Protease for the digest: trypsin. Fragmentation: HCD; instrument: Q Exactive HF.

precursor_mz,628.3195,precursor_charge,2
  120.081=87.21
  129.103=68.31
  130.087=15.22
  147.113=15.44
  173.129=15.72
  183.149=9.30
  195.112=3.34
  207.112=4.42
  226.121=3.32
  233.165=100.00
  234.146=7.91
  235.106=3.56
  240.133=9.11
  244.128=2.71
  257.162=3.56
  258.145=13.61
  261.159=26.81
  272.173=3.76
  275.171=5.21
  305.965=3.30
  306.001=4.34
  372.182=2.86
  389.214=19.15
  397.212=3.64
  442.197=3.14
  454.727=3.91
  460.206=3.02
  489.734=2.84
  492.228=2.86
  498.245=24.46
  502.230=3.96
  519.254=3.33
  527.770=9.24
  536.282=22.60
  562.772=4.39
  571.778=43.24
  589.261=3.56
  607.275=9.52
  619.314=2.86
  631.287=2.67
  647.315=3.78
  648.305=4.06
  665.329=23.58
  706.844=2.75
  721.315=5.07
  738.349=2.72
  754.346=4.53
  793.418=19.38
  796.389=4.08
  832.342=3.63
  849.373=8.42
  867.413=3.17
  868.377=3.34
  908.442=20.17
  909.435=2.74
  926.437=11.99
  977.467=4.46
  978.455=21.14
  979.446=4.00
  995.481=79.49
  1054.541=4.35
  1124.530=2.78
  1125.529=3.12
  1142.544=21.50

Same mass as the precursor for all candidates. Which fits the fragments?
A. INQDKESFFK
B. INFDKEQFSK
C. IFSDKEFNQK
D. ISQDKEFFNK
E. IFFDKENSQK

C: IFSDKEFNQK. For the b and y ions, the match counts are 3 for A, 4 for B, 15 for C, 6 for D and 7 for E.

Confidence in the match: 99%
Explained peaks:
233.165 → a2
120.081 → F immonium
995.481 → y8
129.103 → y1-18
571.778 → y9^2+
261.159 → b2
498.245 → y8^2+
665.329 → y5
536.282 → y4
1142.544 → y9
978.455 → y8-17
908.442 → y7
793.418 → y6
389.214 → y3
147.113 → y1
130.087 → y1-17
258.145 → y2-17
275.171 → y2
977.467 → y8-18
207.112 → internal FS-28
562.772 → y9-18^2+
648.305 → y5-17
454.727 → y7^2+
647.315 → y5-18
397.212 → y6^2+
257.162 → y2-18
235.106 → internal FS
519.254 → y4-17
867.413 → b7
1125.529 → y9-17
460.206 → internal SDKE
619.314 → prec-18^2+
372.182 → y3-17
489.734 → y8-17^2+
1124.530 → y9-18
244.128 → internal DK